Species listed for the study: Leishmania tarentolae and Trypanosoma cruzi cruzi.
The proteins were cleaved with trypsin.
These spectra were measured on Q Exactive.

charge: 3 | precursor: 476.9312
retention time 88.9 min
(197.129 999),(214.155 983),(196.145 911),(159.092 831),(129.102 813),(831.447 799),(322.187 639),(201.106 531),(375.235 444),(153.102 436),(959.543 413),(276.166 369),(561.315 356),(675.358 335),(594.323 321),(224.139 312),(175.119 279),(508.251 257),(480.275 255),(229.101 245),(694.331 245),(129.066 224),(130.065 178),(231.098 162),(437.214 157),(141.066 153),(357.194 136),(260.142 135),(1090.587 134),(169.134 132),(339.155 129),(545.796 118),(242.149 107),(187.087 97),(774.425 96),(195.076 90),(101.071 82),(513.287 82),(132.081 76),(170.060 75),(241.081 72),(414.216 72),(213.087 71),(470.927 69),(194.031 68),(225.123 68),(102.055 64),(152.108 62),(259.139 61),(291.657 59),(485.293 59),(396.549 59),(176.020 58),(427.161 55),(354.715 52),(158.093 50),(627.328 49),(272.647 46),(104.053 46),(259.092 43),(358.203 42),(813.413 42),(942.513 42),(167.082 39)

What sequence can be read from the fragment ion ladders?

The precursor at m/z 476.9312 with charge 3+ has a neutral mass of 1427.772 Da.

y series (read from the C-terminus; start 19.018, water plus a proton):
y1 175.119: +156.101 = R
y2 276.166: +101.047 = T
y3 375.235: +99.069 = V
y4 561.315: +186.080 = W
y5 675.358: +114.043 = N
y6 774.425: +99.067 = V
y7 831.447: +57.022 = G
y8 959.543: +128.096 = K
y9 1090.587: +131.044 = M
What is left from the last y ion to MH+: 338.19 = residues not identified by this step

Putting the steps together: <gap 338.19>MKGVNWVTR. This is not a full sequence.

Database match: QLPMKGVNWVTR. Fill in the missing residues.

- QLP: calculated 338.195, observed 338.19
Calculated mass 1427.771 Da; observed 1427.772 Da.

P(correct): 0.99
Explained peaks: a1 = 101.071; imm M = 104.053; y1-17 = 158.093; imm W = 159.092; y1 = 175.119; int PM-28 = 201.106; a2 = 214.155; b2-18 = 224.139; b2-17 = 225.123; int PM = 229.101; b2 = 242.149; y2-17 = 259.139; int MK = 260.142; y4-17^2+ = 272.647; y2 = 276.166; int PMK = 357.194; y3 = 375.235; y10^3+ = 396.549; int PMKG = 414.216; prec-18^3+ = 470.927; y8^2+ = 480.275; int PMKGV = 513.287; y9^2+ = 545.796; y4 = 561.315; y10^2+ = 594.323; int PMKGVN = 627.328; y5 = 675.358; y6 = 774.425; y7 = 831.447; y8-17 = 942.513; y8 = 959.543; y9 = 1090.587